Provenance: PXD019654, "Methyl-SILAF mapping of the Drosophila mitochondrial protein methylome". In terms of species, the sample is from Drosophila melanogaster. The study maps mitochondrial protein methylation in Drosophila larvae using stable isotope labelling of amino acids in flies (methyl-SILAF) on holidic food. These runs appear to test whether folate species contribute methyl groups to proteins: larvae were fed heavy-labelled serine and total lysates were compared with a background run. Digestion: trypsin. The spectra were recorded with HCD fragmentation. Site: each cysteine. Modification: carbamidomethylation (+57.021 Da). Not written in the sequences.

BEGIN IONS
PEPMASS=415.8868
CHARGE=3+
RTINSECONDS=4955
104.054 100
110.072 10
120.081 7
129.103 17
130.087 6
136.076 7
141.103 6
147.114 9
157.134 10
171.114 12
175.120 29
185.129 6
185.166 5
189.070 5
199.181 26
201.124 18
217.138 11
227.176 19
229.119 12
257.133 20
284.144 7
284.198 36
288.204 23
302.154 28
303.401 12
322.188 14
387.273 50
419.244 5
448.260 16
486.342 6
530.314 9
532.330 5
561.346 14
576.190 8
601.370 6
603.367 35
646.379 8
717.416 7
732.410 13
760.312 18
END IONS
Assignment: ALHYCDVVIR (confidence 0.99)
PTMs: only the fixed ones
Cleavages seen: 7 of 9
Precursor neutral mass: 1244.639 Da
Peptide ends: one end was not made by the enzyme
Assigned peaks: {"175.12": "y1", "288.20": "y2", "387.27": "y3", "486.34": "y4", "601.37": "y5", "185.13": "b2", "322.19": "b3", "760.31": "b6", "157.13": "a2", "576.19": "int HYCD", "110.07": "immonium H", "136.08": "immonium Y"}